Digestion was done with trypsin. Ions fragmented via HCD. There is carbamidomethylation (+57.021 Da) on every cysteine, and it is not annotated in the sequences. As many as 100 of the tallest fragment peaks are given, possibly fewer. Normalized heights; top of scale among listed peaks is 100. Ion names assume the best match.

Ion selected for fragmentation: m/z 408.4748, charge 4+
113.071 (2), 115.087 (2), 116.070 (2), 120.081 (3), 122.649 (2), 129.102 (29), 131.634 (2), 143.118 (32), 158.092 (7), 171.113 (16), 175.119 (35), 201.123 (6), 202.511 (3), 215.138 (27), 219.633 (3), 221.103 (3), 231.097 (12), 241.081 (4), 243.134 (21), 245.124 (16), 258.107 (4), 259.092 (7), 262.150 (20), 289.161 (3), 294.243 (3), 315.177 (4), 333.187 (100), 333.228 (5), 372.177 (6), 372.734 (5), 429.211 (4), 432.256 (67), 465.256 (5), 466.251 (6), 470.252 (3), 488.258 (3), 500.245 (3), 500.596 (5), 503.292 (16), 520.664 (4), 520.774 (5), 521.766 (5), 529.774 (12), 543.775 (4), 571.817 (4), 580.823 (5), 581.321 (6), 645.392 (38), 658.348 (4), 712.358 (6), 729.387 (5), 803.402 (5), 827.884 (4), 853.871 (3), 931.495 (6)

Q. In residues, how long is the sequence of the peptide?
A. The peptide is 15 residues long.

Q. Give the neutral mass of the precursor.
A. 1629.870 Da, found by subtracting 1.00728 from the m/z and multiplying the difference by 4.

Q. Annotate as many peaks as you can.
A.
y1 +R 175.12
y2 +S 262.15
y3 +A 333.19
y4 +V 432.26
y5 +A 503.29
y8 +GNE 803.40
y9 +K 931.50
y9^2 466.25
y11^2 +TK 580.82
b2 +IE 243.13
b3 +E 372.18
y1-NH3 158.09
y2-NH3 245.12
y3-H2O 315.18
y11-H2O^2 571.82
a2 215.14
int(AV-CO) 143.12
int(AV) 171.11
int(VT) 201.12
int(EE-CO) 231.10
int(EE-H2O) 241.08
int(EE) 259.09
int(KGNE) 429.21
y11^2 13C 581.32

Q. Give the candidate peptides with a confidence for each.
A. IEEVTKKGNEAVASR [0.99]

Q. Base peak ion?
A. That's y3 at m/z 333.187, in other words the last 3 residues (ASR), charge 1+.